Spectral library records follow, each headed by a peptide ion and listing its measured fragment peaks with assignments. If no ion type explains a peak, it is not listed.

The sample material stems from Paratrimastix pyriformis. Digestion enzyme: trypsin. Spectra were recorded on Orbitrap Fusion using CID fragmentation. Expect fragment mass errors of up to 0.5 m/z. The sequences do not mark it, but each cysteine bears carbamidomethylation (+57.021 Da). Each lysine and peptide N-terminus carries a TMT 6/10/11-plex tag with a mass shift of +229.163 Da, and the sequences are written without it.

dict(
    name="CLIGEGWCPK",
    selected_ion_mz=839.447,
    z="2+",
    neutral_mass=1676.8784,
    peak_list={
    362.3: (109, "a1"),
    376.3: (167, "y1"),
    390.2: (359, "b1"),
    473.3: (837, "y2"),
    474.3: (42, "y2 iso1"),
    475.3: (131, "a2"),
    503.3: (497, "b2"),
    504.3: (33, "b2 iso1"),
    588.4: (104, "a3"),
    615.3: (57, "y3-H2O"),
    616.4: (676, "b3"),
    633.3: (304, "y3"),
    634.3: (25, "y3 iso1"),
    673.4: (168, "b4"),
    774.5: (94, "a5"),
    802.5: (654, "b5"),
    819.4: (156, "y4"),
    830.6: (246, "p-H2O 2+"),
    859.5: (179, "b6"),
    860.6: (17, "b6 iso1"),
    876.5: (635, "y5"),
    987.5: (39, "y6-H2O"),
    1005.5: (136, "y6"),
    1017.6: (130, "a7"),
    1044.5: (22, "y7-H2O"),
    1045.6: (242, "b7"),
    1046.7: (57, "b7 iso1"),
    1062.7: (1000, "y7"),
    1175.7: (318, "y8"),
    1176.5: (40, "y8 iso1"),
    1177.6: (142, "a8"),
    1205.7: (550, "b8"),
    1206.9: (69, "b8 iso1"),
    1288.8: (216, "y9"),
    1289.7: (26, "y9 iso1")
}
)
P(correct): 99%

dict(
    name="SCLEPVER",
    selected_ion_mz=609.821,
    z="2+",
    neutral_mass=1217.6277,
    peak_list={
    175.1: (47, "y1"),
    287.2: (36, "y2-NH3"),
    317.3: (34, "b1"),
    477.2: (71, "b2"),
    483.2: (90, "y4-NH3"),
    500.3: (746, "y4"),
    501.3: (47, "y4 iso1"),
    562.3: (37, "a3"),
    590.3: (161, "b3"),
    591.4: (28, "b3 iso1"),
    601.0: (192, "p-H2O 2+"),
    629.4: (37, "y5"),
    691.4: (109, "a4"),
    701.4: (19, "b4-H2O"),
    719.4: (1000, "b4"),
    742.4: (51, "y6"),
    816.5: (33, "b5"),
    887.5: (47, "a6"),
    902.5: (84, "y7"),
    915.5: (172, "b6"),
    916.7: (13, "b6 iso1"),
    1016.5: (31, "a7"),
    1044.6: (326, "b7"),
    1045.7: (16, "b7 iso1")
}
)
P(correct): 99%

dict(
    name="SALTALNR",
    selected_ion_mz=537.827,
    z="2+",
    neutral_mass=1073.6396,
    peak_list={
    175.2: (96, "y1"),
    272.2: (95, "y2-NH3"),
    317.3: (105, "b1"),
    360.3: (34, "a2"),
    385.3: (48, "y3-NH3"),
    388.3: (139, "b2"),
    402.4: (31, "y3"),
    473.2: (82, "y4"),
    501.3: (177, "b3"),
    529.1: (1000, "p-H2O 2+"),
    574.3: (127, "y5"),
    584.4: (59, "b4-H2O"),
    602.4: (166, "b4"),
    655.3: (78, "b5-H2O"),
    673.4: (424, "b5"),
    674.4: (26, "b5 iso1"),
    687.4: (143, "y6"),
    758.4: (192, "y7"),
    786.5: (316, "b6"),
    787.5: (22, "b6 iso1"),
    872.6: (25, "a7"),
    900.6: (292, "b7")
}
)
P(correct): 99%